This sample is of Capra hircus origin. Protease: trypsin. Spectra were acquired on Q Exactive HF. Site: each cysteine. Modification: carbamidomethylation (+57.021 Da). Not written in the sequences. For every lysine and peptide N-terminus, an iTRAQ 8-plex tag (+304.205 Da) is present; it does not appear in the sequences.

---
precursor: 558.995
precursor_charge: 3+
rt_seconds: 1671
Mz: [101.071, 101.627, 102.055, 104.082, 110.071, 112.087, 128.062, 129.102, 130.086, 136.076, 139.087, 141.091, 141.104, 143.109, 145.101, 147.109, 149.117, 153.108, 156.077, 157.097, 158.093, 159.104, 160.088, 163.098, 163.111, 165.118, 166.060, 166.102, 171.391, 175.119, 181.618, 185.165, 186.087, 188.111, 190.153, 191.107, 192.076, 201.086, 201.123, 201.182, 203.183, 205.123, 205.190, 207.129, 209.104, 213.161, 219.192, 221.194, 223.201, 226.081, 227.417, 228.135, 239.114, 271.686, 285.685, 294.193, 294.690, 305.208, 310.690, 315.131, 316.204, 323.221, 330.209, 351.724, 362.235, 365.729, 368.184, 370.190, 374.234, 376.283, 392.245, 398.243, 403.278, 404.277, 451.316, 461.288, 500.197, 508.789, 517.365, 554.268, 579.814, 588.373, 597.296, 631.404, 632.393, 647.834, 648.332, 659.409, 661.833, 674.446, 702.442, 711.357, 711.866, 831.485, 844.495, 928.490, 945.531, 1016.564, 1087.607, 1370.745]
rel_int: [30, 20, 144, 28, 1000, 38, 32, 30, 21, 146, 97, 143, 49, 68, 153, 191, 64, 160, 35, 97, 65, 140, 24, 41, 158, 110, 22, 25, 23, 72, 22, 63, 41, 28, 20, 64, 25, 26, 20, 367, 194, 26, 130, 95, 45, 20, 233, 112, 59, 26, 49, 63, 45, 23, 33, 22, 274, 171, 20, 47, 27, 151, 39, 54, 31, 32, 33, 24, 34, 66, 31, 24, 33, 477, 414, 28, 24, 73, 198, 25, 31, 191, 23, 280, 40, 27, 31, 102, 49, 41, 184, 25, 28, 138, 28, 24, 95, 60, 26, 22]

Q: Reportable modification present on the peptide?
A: Nope.

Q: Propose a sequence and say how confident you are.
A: {"VINAENAAHK": "99%"}

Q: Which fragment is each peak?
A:
ion	m/z
immonium E	102.055
immonium H	110.071
internal NA-CO	158.093
internal NA	186.087
internal AE	201.086
internal AH	209.104
internal IN	228.135
y2++	294.690
internal NAE	315.131
y3++	330.209
y4++	365.729
a1	376.283
b1	404.277
y1	451.316
b2	517.365
y8++	579.814
y2	588.373
b3	631.404
y3	659.409
a4	674.446
b4	702.442
b5	831.485
y5	844.495
b6-NH3	928.490
b6	945.531
b7	1016.564
b8	1087.607